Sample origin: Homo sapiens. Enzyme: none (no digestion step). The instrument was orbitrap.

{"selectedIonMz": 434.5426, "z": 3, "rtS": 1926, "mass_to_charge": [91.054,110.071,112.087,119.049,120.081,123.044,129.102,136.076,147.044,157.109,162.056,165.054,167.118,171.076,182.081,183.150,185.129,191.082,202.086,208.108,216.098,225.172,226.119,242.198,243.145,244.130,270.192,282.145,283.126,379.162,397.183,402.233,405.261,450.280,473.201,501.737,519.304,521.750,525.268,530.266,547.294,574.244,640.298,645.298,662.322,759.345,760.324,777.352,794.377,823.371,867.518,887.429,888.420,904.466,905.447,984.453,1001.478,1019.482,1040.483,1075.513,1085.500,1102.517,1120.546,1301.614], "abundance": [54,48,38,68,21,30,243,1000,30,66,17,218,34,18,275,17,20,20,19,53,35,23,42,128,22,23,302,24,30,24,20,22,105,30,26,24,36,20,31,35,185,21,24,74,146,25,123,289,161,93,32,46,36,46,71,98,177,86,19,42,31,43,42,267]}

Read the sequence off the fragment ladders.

Charge 3+ and m/z 434.5426 put the neutral mass of the precursor at 1300.606 Da.

The y series is read from the C-terminus and starts from water plus a proton (19.018):
y1 182.081: +163.063 = Y
y2 283.126: +101.045 = T
y4 525.268: +242.142 = possibly E + L/I, or K + N
y5 640.298: +115.030 = D
Gap between the last y ion and the whole peptide (MH+): 661.32 = an unread stretch

Reading from the N-terminal end, the b series starts at a proton (1.007):
b2 270.192: +269.185 = possibly L/I + R
b4 547.294: +277.102 = possibly N + Y
b5 662.322: +115.028 = D
b6 777.352: +115.030 = D
b7 905.447: +128.095 = K
b8 1019.482: +114.035 = N
b9 1120.546: +101.064 = T
Delta mass, final b ion to full peptide (MH+ minus water): 163.06 = Y

What the steps support is [269.185 Da][277.102 Da]DDKNTY; they leave the rest open.

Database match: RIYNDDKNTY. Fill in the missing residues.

269.185 = RI (calculated 269.185)
277.102 = YN (calculated 277.106)
Its calculated mass is 1300.605 Da, and the precursor gives 1300.606.

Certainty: 0.99
Interpreted peaks: 182.081 = y1; 283.126 = y2; 525.268 = y4; 640.298 = y5; 270.192 = b2; 547.294 = b4; 662.322 = b5; 777.352 = b6; 905.447 = b7; 1019.482 = b8; 1120.546 = b9; 379.162 = y3-H2O; 530.266 = b4-NH3; 645.298 = b5-NH3; 759.345 = b6-H2O; 760.324 = b6-NH3; 887.429 = b7-H2O; 888.420 = b7-NH3; 1001.478 = b8-H2O; 501.737 = b8-NH3^2; 1102.517 = b9-H2O; 242.198 = a2; 405.261 = a3; 519.304 = a4; 1301.614 = prec; 216.098 = internal NT; 243.145 = internal KN; 244.130 = internal DK; 473.201 = internal NDDK; 112.087 = immonium R-NH3; 136.076 = immonium Y